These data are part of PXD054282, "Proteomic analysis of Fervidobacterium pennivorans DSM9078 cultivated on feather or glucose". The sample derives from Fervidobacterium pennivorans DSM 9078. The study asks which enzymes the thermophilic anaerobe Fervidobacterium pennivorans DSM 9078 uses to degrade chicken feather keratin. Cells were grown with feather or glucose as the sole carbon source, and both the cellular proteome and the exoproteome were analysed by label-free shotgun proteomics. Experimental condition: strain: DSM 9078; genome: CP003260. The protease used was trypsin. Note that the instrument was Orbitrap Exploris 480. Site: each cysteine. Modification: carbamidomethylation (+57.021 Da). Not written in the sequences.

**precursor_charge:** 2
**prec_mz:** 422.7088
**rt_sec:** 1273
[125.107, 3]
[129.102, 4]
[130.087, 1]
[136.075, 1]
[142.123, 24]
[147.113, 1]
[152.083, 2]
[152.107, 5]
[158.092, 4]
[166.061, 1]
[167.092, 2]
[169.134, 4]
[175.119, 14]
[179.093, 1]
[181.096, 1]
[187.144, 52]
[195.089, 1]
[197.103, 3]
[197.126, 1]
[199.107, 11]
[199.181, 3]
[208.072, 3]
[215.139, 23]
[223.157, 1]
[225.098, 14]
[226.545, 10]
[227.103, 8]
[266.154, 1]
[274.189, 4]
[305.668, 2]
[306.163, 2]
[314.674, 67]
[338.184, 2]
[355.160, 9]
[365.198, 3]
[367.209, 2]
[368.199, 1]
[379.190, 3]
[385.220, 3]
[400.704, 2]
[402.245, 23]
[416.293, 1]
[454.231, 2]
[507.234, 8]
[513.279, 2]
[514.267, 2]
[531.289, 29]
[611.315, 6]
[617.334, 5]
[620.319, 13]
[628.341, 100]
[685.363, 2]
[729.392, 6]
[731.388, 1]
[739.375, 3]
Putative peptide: SHISNMR
Conf.: leaning
Measured neutral mass: 843.403 Da
Assignments:
- y1-NH3, 158.092
- y1, 175.119
- a2, 197.103
- b2, 225.098
- y2, 306.163
- b3, 338.184
- y6(2+), 379.190
- y4, 507.234
- y5, 620.319